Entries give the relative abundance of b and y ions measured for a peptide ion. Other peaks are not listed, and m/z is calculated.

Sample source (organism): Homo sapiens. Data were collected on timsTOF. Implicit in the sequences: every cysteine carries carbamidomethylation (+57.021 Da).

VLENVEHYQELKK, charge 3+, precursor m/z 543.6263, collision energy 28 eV
213.160(230) b2
388.292(230) y3
473.261(634) y7++
517.334(123) y4
537.783(446) y8++
556.772(262) b9++
587.317(197) y9++
621.293(184) b10++
644.338(433) y10++
645.393(550) y5
708.859(550) y11++
765.402(999) y12++
808.456(162) y6
945.515(162) y7
1074.558(149) y8
1173.626(149) y9

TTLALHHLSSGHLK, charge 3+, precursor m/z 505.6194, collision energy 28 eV
203.103(122) b2
260.197(285) y2
371.216(248) y7++
387.224(111) b4
397.256(264) y3
439.746(264) y8++
508.275(784) y9++
531.291(277) b10++
541.309(318) y5
564.817(179) y10++
600.336(857) y11++
628.331(505) b12++
628.341(427) y6
637.367(111) b6
656.878(999) y12++
707.402(357) y13++
741.425(220) y7
774.426(72) b7
878.484(448) y8
974.542(179) b9
1015.543(119) y9
1128.627(191) y10

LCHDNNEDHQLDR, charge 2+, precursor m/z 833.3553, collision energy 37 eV
411.181(186) b3
526.208(486) b4
531.289(451) y4
640.251(416) b5
668.347(274) y5
783.374(999) y6
1026.460(389) y8
1140.503(760) y9
1392.589(327) y11

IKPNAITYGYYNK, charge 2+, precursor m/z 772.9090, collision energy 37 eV
242.186(673) b2
261.156(384) y2
424.219(608) y3
587.282(348) y4
637.403(391) b6
644.304(883) y5
738.451(195) b7
807.367(413) y6
901.514(442) b8
908.415(861) y7
958.536(528) b9
1021.499(702) y8
1092.536(847) y9
1206.579(384) y10
1303.632(999) y11

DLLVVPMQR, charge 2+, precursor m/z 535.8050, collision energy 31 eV
229.118(150) b2
303.178(249) y2
342.202(238) b3
434.218(119) y3
441.271(165) b4
531.271(999) y4
540.339(154) b5
630.339(677) y5
729.408(334) y6
842.492(187) y7

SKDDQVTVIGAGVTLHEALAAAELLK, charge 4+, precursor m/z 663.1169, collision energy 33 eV
187.144(234) y3++
260.197(279) y2
331.161(204) b3
373.281(232) y3
387.685(449) b7++
437.219(279) b8++
446.188(134) b4
450.282(251) y9++
493.761(427) b9++
502.324(246) y4
522.272(391) b10++
557.791(399) b11++
573.361(193) y5
574.247(257) b5
583.332(109) y11++
586.301(234) b12++
639.874(363) y12++
644.398(321) y6
673.315(709) b6
690.398(438) y13++
715.435(265) y7
739.932(87) y14++
768.443(684) y15++
774.363(488) b7
803.962(491) y16++
828.519(159) y8
832.473(999) y17++
873.431(474) b8
889.015(312) y18++
899.556(98) y9
938.549(388) y19++
986.515(212) b9
989.073(321) y20++
1028.599(73) y10
1043.537(246) b10
1114.574(159) b11
1165.658(296) y11
1171.595(209) b12
1278.742(78) y12
1379.789(89) y13

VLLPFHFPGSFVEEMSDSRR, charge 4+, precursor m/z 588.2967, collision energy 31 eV
213.160(482) b2
418.252(597) y3
554.756(666) y9++
620.311(442) y5
671.806(718) y11++
748.844(597) y13++
751.352(373) y6
822.378(999) y14++
890.907(500) y15++
964.441(212) y16++
1009.437(551) y8
1012.968(166) y17++
1095.599(431) b10

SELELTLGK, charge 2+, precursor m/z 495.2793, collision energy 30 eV
204.134(84) y2
217.082(138) b2
317.218(80) y3
330.166(278) b3
418.266(530) y4
459.209(151) b4
531.350(514) y5
660.393(870) y6
673.340(55) b6
773.477(999) y7
902.519(80) y8